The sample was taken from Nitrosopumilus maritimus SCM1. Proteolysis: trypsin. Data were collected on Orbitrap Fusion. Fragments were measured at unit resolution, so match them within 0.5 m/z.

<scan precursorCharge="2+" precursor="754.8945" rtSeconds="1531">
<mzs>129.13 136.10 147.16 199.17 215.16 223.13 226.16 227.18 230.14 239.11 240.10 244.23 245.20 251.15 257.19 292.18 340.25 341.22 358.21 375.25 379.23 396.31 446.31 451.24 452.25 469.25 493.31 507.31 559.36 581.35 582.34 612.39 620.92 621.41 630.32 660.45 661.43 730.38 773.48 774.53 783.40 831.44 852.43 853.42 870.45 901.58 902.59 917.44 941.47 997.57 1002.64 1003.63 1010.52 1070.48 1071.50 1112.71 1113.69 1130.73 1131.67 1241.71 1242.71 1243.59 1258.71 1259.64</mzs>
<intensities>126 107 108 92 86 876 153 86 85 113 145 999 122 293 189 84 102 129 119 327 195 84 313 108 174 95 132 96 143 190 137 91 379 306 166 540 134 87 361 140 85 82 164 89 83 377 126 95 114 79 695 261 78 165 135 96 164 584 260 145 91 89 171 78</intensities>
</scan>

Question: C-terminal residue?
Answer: Lysine [K].

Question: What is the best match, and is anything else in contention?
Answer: SYQQTQITIAMPK (0.99)

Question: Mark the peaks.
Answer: y1-H2O at 129.13, Y immonium at 136.10, y1 at 147.16, a2 at 223.13, y2-H2O at 226.16, y2 at 244.23, b2 at 251.15, y3-NH3 at 358.21, y3 at 375.25, b3 at 379.23, y4 at 446.31, y8^2+ at 451.24, b4 at 507.31, y5 at 559.36, y11-H2O^2+ at 620.92, y6 at 660.45, y6 isotope at 661.43, y7 at 773.48, y7 isotope at 774.53, b7-H2O at 831.44, y8 at 901.58, y8 isotope at 902.59, y9 at 1002.64, y9 isotope at 1003.63, y10-H2O at 1112.71, y10-NH3 at 1113.69, y10 at 1130.73, y10 isotope at 1131.67, y11-NH3 at 1241.71, y11-NH3 isotope at 1242.71, y11 at 1258.71, y11 isotope at 1259.64

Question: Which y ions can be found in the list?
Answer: y1, y2, y3, y4, y5, y6, y7, y8, y9, y10 and y11.

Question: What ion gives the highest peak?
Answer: Assignment for m/z 244.23: y2, i.e. the last 2 residues (PK), charge 1+.

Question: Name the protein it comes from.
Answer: Uncharacterized protein (Nmar_1190, A9A5T1), residues 52 to 64.